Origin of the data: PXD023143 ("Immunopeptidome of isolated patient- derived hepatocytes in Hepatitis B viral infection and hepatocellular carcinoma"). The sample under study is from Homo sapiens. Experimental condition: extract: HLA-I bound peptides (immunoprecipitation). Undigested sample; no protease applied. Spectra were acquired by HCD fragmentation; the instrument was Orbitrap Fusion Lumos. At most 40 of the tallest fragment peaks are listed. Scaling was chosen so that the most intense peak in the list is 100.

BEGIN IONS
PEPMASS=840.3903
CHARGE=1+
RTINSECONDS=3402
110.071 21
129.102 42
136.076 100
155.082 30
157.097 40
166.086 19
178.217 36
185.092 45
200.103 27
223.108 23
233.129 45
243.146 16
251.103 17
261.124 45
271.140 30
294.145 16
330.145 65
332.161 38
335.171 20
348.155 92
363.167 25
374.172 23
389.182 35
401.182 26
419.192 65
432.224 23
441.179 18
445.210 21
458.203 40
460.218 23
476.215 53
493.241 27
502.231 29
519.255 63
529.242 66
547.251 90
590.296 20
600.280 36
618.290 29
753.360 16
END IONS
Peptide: SPYAGAAGF
Probability: 99%
Chemical formula: C39H53N9O12
Calculated mass: 839.3814 Da
Error: +2.0 ppm
Bond coverage: 8 of 8
Organism: Homo sapiens
Residues whose order the peaks leave open: none
Fragment matches: y1 +F 166.086, y2 +G 223.108, y3 +A 294.145, y6 +AGA 493.241, y8 +PY 753.360, b2 +SP 185.092, b3 +Y 348.155, b4 +A 419.192, b5 +G 476.215, b6 +A 547.251, b7 +A 618.290, b4-H2O 401.182, b5-H2O 458.203, b6-H2O 529.242, b7-H2O 600.280, a2 157.097, a6 519.255, a7 590.296, int AGA 200.103, int PY-CO 233.129, int PY 261.124, int AGAA 271.140, int PYA 332.161, int YAGA 363.167, int PYAG 389.182, int PYAGA 460.218, immonium Y 136.076